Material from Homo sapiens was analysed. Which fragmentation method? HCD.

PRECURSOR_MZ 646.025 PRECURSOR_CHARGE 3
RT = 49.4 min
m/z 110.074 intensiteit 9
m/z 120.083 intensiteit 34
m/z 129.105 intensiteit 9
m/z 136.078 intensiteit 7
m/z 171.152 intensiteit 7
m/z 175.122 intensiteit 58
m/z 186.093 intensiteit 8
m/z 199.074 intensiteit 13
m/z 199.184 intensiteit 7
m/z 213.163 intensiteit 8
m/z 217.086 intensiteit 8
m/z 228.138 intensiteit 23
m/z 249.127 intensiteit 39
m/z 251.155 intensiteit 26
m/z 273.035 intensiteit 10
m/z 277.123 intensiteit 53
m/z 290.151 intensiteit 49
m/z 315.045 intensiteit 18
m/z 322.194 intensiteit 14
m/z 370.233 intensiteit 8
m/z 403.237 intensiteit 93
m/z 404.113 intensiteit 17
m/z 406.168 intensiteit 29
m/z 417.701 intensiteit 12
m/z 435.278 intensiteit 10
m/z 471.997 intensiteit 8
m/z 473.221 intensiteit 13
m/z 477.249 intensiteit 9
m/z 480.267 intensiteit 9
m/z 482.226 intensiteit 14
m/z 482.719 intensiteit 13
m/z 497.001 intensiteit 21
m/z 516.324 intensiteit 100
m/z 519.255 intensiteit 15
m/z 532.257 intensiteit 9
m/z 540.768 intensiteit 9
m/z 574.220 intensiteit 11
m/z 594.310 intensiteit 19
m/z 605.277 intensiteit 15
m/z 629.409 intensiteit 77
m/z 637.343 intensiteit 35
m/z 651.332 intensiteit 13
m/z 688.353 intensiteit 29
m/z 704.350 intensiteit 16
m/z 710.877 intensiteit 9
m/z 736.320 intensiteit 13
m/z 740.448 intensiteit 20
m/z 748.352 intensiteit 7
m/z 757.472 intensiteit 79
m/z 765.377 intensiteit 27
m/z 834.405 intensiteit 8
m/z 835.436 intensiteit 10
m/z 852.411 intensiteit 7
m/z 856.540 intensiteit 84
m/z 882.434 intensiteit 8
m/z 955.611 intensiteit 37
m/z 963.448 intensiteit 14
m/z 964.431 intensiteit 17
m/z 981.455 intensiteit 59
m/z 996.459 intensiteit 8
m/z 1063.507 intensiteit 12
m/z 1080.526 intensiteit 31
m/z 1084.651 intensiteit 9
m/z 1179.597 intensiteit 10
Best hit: HLASANGNSEVVKLLLDR, 99%
Modified residues: none
Matched intensity: 50%
Bonds covered: 15 of 17
Neutral mass: 1935.053 Da
Stretches of unproven order: H1-L2, S4-A5
Fragment annotation:
110.07	imm(H)
175.12	y1
199.07	internal SE-18
217.09	internal SE
251.16	b2
290.15	y2
322.19	b3
403.24	y3
417.70	b9-18^2
480.27	b5
482.23	b10-18^2
482.72	b10-17^2
516.32	y4
532.26	b11-17^2
540.77	b11^2
594.31	b6
629.41	y5
651.33	b7
748.35	b8-17
765.38	b8
834.41	b9-18
852.41	b9
963.45	b10-18
964.43	b10-17
981.46	b10
1063.51	b11-17
1080.53	b11
1179.60	b12